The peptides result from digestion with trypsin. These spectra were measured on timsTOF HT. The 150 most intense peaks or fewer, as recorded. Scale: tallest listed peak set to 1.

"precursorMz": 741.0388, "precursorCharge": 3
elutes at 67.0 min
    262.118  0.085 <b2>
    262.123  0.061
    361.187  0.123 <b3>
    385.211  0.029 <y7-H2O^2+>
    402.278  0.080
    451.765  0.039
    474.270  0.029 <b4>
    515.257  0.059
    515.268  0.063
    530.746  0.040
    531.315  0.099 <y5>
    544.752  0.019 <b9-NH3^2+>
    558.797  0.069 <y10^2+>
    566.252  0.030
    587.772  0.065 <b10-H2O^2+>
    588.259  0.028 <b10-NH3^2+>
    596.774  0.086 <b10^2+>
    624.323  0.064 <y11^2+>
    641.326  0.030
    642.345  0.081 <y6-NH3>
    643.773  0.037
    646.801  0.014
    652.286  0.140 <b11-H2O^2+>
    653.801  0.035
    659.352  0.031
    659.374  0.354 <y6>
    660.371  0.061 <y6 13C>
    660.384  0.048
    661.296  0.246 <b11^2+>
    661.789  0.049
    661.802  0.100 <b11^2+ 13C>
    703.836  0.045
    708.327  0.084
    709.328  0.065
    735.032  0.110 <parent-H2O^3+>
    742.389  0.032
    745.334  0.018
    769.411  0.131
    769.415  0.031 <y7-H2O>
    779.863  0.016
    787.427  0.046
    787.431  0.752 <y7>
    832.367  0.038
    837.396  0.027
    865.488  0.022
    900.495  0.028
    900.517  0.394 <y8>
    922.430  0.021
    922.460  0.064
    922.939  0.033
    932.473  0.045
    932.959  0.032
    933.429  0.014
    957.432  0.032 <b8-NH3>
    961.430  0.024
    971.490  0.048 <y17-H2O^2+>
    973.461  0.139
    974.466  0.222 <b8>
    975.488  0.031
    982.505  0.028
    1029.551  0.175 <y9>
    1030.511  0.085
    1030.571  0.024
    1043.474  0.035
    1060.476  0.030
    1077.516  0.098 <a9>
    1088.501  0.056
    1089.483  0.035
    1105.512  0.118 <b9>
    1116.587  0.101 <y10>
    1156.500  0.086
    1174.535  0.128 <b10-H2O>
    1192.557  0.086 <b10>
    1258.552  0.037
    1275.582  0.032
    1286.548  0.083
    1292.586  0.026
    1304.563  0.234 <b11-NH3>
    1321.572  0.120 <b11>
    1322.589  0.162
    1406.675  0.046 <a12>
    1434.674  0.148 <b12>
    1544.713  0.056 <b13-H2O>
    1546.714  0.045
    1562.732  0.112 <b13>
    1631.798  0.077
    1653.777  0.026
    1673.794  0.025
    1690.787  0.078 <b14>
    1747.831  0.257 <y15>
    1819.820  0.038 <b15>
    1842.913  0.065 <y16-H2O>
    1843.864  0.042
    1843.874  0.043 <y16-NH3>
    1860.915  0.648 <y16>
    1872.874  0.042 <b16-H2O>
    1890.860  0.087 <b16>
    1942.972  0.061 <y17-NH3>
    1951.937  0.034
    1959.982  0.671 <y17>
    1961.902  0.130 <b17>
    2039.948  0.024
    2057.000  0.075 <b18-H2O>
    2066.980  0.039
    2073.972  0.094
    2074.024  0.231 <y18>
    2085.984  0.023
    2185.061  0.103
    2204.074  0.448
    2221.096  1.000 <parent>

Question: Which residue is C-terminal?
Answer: K, lysine.

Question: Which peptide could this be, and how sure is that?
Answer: FNVLDRDNMSEIQQEAAIK (prob. 0.99)

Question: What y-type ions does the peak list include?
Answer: y5, y6, y7, y8, y9, y10, y11, y15, y16, y17 and y18.

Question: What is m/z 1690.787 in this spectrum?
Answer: At m/z 1690.787 the ion is b14, which denotes the first 14 residues (FNVLDRDNMSEIQQ), charge 1+.

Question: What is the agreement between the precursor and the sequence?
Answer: We calculate m/z 741.0354, so the error is +4.5 ppm.